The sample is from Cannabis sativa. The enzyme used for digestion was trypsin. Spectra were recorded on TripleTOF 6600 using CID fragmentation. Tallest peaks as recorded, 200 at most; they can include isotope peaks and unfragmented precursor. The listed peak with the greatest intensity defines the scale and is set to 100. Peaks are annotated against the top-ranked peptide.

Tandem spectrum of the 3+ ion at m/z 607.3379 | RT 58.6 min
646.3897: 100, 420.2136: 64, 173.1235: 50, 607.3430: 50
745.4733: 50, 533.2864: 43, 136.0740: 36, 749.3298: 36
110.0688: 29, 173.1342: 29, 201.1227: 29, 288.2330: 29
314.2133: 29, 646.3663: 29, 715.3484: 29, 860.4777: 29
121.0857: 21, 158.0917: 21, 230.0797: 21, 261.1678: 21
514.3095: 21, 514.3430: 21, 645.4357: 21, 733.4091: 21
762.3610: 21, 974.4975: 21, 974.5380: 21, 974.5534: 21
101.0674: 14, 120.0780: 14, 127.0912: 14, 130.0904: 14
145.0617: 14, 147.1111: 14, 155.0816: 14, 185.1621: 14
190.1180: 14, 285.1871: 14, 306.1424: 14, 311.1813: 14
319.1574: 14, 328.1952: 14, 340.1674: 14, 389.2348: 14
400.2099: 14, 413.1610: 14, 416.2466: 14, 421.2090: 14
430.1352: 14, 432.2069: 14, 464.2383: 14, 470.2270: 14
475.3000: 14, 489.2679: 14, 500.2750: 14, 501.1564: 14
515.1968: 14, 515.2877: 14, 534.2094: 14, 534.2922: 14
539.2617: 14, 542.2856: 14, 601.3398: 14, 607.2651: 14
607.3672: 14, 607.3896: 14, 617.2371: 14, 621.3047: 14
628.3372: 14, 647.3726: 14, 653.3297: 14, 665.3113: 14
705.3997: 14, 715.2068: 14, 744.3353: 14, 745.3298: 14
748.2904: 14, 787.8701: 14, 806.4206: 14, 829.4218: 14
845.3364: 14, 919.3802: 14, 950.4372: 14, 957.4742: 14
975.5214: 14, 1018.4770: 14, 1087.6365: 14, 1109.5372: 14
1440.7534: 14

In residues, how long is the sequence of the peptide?
Peptide length = 17 residues.

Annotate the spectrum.
120.0780	F immonium
147.1111	y1
173.1235	a2
201.1227	b2
314.2133	b3
319.1574	y3
420.2136	y4
500.2750	b5-H2O
515.2877	y5-H2O
533.2864	y5
534.2922	y5 isotope
601.3398	p-H2O+++
646.3663	y6
647.3726	y6 isotope
829.4218	b8-NH3
860.4777	y8
957.4742	y9-NH3
974.4975	y9

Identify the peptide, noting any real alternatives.
SLIFGTNLNDVIITGDK
Confidence: near certain
Lower-ranked matches: none

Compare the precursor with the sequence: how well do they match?
Calculated m/z: 607.3315; error: +10.5 ppm.

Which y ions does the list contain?
y1, y3, y4, y5, y6, y8 and y9.